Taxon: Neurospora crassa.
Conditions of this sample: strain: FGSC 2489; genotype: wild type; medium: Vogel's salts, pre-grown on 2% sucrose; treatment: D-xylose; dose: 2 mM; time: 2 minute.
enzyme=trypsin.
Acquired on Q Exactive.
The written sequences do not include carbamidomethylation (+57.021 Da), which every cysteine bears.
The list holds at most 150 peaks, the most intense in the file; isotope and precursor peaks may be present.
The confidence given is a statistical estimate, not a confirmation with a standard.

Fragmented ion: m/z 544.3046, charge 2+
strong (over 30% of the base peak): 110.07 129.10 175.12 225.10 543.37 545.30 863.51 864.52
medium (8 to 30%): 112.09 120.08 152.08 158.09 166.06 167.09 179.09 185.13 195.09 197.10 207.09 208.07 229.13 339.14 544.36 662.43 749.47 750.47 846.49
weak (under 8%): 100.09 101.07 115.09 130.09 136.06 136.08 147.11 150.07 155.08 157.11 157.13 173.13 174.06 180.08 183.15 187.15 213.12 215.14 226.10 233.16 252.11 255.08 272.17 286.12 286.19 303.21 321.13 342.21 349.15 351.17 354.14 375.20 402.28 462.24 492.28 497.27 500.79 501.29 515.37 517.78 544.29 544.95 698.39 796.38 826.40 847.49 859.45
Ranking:
- SHNSFLVKR - high, 99%
Chemical formula: C48H78N16O13 | Mass error: +1.1 ppm | Matched intensity: 59%
Fragment assignments: imm H at 110.07 | imm R-17 at 112.09 | imm F at 120.08 | y1-18 at 157.11 | y1-17 at 158.09 | y1 at 175.12 | a2 at 197.10 | b2-18 at 207.09 | b2 at 225.10 | b2 iso1 at 226.10 | HN internal at 252.11 | y2-17 at 286.19 | y2 at 303.21 | b3-18 at 321.13 | b3 at 339.14 | NSF internal at 349.15 | y3 at 402.28 | NSFL internal at 462.24 | y8-17^2 at 492.28 | y8^2 at 500.79 | y8^2 iso1 at 501.29 | y4 at 515.37 | y5 at 662.43 | y6 at 749.47 | y7-17 at 846.49 | y7-17 iso1 at 847.49 | y7 at 863.51 | y7 iso1 at 864.52